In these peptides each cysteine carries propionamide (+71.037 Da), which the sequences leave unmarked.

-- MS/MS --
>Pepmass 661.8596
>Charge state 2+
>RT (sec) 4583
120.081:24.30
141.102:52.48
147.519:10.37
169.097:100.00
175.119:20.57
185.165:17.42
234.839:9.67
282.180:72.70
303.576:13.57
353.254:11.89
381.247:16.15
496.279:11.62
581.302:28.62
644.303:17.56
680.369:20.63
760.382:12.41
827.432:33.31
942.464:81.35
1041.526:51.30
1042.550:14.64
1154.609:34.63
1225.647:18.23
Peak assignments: 175.119 y1, 581.302 y5, 680.369 y6, 827.432 y7, 942.464 y8, 1041.526 y9, 1154.609 y10, 1225.647 y11, 169.097 b2, 282.180 b3, 381.247 b4, 496.279 b5, 141.102 a2, 353.254 a4, 120.081 immonium F
Sequence: PALVDFVGTFTR
Estimated probability: 0.99
Mods: none
Monoisotopic mass: 1321.7030 Da
Share of listed intensity explained: 86%
Backbone bonds with an ion: 8 of 11
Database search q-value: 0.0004
Protein match: Solute carrier family 12 member 3 (SLC12A3, F1MD59)
Residues: 656-667
Observed mass: 1321.705 Da
Order not shown by the fragments: G8-T11

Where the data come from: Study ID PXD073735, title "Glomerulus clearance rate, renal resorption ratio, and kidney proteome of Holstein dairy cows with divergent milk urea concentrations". The origin of the sample is Bos taurus. The sample: strain: German Holstein; material: kidney cortex and medulla; medium: total mixed ration, 15% crude protein. The proteins were cleaved with trypsin. Source instrument: Q Exactive HF.